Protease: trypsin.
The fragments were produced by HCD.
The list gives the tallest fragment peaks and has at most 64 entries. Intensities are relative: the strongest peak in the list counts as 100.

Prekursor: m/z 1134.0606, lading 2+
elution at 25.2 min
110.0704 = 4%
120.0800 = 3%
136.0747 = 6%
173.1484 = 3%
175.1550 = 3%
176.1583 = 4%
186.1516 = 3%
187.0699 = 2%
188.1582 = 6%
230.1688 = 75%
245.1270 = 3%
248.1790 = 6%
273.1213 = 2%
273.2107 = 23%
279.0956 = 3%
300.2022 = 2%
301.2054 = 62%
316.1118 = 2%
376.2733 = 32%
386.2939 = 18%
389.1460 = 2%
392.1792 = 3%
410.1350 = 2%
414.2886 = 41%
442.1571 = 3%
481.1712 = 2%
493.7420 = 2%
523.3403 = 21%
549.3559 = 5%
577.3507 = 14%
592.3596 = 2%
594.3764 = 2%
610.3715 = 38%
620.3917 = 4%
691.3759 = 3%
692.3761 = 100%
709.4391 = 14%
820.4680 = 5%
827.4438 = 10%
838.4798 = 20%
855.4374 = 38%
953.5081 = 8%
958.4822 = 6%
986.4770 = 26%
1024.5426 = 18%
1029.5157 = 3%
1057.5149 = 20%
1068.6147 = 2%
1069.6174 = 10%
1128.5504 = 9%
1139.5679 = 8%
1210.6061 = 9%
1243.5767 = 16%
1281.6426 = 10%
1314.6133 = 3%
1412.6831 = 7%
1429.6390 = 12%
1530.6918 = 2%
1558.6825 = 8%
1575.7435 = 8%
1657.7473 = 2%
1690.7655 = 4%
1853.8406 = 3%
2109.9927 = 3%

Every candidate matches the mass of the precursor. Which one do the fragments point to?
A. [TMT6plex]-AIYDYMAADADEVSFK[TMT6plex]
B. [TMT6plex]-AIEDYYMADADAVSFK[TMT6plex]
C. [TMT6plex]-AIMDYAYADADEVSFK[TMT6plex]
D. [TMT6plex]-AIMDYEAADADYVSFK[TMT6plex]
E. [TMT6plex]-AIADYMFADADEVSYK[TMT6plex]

Option A, [TMT6plex]-AIYDYMAADADEVSFK[TMT6plex].

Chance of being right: 99%
Assigned peaks:
120.0800: immonium F
136.0747: immonium Y
187.0699: internal AD
230.1688: tag ion
273.2107: a1
279.0956: internal YD
301.2054: b1
316.1118: internal ADE
376.2733: y1
386.2939: a2
389.1460: internal MAAD
392.1792: internal IYD
410.1350: internal DYM
414.2886: b2
442.1571: internal YDY
481.1712: internal DYMA
523.3403: y2
549.3559: a3
577.3507: b3
592.3596: y3-H2O
610.3715: y3
692.3761: b4
709.4391: y4
820.4680: y5-H2O
827.4438: a5
838.4798: y5
855.4374: b5
953.5081: y6
958.4822: a6
986.4770: b6
1024.5426: y7
1029.5157: a7
1057.5149: b7
1128.5504: b8
1139.5679: y8
1210.6061: y9
1243.5767: b9
1281.6426: y10
1314.6133: b10
1412.6831: y11
1429.6390: b11
1530.6918: a12
1558.6825: b12
1575.7435: y12
1657.7473: b13
1690.7655: y13
1853.8406: y14